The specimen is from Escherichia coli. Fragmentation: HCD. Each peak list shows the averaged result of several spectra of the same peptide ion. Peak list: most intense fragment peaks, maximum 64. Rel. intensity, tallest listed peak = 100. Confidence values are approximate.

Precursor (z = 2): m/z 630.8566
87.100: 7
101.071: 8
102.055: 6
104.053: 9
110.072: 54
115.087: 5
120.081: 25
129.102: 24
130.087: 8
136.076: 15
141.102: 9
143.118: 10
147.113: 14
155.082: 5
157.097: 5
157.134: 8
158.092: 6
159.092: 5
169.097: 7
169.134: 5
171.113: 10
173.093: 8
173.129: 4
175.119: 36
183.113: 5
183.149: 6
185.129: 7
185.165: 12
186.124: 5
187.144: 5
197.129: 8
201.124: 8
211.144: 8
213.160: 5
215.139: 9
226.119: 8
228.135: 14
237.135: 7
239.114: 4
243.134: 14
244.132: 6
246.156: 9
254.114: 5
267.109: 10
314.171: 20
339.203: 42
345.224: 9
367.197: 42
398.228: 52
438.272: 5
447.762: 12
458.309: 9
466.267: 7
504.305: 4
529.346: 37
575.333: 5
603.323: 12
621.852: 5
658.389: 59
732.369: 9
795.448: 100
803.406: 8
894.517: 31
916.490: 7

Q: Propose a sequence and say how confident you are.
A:
1. E[-18.0106]AALVHEALVAR, very high

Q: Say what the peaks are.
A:
795.45	y7
658.39	y6
110.07	imm. H
398.23	y7++
339.20	a4
367.20	b4
529.35	y5
175.12	y1
894.52	y8
314.17	int(EAL)
447.76	y8++
185.17	int(LV-CO)
603.32	b6
171.11	int(VA)
143.12	int(VA-CO)
267.11	int(HE)
458.31	y4
246.16	y2
345.22	y3
732.37	b7
803.41	b8
226.12	a3
157.13	int(AL-CO)
237.14	int(VH)
185.13	int(AL)
916.49	b9
466.27	b5
158.09	y1-NH3
102.06	imm. E
213.16	int(LV)
575.33	a6
438.27	a5
621.85	precursor-H2O++
155.08	a2
254.11	b3
504.31	y9++
239.11	int(HE-CO)

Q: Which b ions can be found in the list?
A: b3, b4, b5, b6, b7, b8 and b9.

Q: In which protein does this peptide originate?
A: GTP cyclohydrolase 1 (folE, P0A6T5), residues 7 to 18.